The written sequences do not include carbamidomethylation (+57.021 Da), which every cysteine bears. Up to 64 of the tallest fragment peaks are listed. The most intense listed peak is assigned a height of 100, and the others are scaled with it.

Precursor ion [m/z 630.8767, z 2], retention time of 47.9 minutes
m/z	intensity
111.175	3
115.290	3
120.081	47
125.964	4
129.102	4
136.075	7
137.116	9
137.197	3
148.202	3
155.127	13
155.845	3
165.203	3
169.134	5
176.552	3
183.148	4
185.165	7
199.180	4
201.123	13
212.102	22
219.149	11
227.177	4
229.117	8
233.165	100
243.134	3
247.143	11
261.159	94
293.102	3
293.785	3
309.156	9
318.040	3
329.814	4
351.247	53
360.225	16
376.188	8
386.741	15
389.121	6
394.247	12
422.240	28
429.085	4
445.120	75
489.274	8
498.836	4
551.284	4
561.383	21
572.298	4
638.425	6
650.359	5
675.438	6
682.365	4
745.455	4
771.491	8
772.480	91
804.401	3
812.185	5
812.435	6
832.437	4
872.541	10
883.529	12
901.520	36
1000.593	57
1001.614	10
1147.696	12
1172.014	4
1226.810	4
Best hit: LFVEPNPIPVK[Label:13C(6)15N(2)]
Confidence: 99%
Elemental formula: C55[13C]6H97N11[15N]2O15; Theoretical neutral mass: 1259.7369 Da; Mass error: +1.5 ppm; Explained intensity: 70%; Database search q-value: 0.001; Protein: 4-hydroxy-tetrahydrodipicolinate synthase (dapA, P63944); Species: Escherichia coli
What each peak is: a2+ at 233.165, b2+ at 261.159, y7+ at 772.480, y9+ at 1000.593, y3+ at 351.247, imm. F at 120.081, y8+ at 901.520, int. PNPI at 422.240, int. PN at 212.102, y5+ at 561.383, b3+ at 360.225, y7++ at 386.741, y1+ at 155.127, int. VE-CO at 201.123, int. FV-CO at 219.149, int. FV at 247.143, int. PNP at 309.156, y1-H2O+ at 137.116, int. FVE at 376.188, b4+ at 489.274, int. VE at 229.117

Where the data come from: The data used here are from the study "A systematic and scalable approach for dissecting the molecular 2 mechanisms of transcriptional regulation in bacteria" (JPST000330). Origin (species): Escherichia coli. The proteins were cleaved with trypsin. Instrument: LTQ Orbitrap Elite (fragmentation by HCD).